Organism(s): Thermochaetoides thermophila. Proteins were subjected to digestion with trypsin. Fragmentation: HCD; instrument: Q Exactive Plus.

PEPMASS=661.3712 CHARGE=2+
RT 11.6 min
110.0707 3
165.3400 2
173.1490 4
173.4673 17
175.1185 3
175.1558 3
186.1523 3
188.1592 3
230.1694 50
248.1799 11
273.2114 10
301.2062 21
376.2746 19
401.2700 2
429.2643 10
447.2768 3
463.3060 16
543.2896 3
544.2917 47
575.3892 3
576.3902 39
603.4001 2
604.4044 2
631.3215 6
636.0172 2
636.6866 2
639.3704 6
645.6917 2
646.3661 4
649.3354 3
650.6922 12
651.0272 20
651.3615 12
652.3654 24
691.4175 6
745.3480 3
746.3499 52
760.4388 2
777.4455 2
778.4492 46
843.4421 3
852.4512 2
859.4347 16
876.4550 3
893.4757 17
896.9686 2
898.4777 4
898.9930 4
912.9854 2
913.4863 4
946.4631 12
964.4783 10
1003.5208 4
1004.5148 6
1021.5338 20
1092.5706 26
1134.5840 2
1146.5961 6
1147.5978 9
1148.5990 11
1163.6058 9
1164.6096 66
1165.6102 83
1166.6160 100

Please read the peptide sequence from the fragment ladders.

Taking the precursor at m/z 661.3712 with its charge of 2+, we get a neutral mass of 1320.728 Da.

The y ladder begins at 19.018 (water plus a proton) and is read from the C-terminus:
y1 376.2746: +357.2568 = K(+229.16)
y2 463.3060: +87.0314 = S
y3 576.3902: +113.0842 = L/I
y4 691.4175: +115.0273 = D
y5 778.4492: +87.0317 = S
y6 893.4757: +115.0265 = D
y7 1021.5338: +128.0581 = Q
Subtracting the last y ion from MH+: 300.20 = A with the terminal +229.16

b ions in order from the N-terminus, measured from a proton (1.007):
b1 301.2062: +300.1989 = A with the terminal +229.16
b2 429.2643: +128.0581 = Q
b3 544.2917: +115.0274 = D
b4 631.3215: +87.0298 = S
b5 746.3499: +115.0284 = D
b6 859.4347: +113.0848 = L/I
b7 946.4631: +87.0284 = S
Difference between MH+ less water and the last b ion: 357.26 = K(+229.16)

Result: (+229.16)-AQDSDLSK(+229.16), 1320.729 Da (calculated). Telling L from I takes more than these masses.

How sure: 99%
Labelled peaks:
b5	746.35
intact tag	230.17
b3	544.29
y5	778.45
y3	576.39
parent-H2O++	652.37
b1	301.21
y7	1021.53
y1	376.27
y6	893.48
y2	463.31
b6	859.43
b7	946.46
b2	429.26
a1	273.21
b4	631.32
y4	691.42
y7-NH3	1004.51
y7-H2O	1003.52
y6-NH3	876.46
y5-H2O	760.44
a2	401.27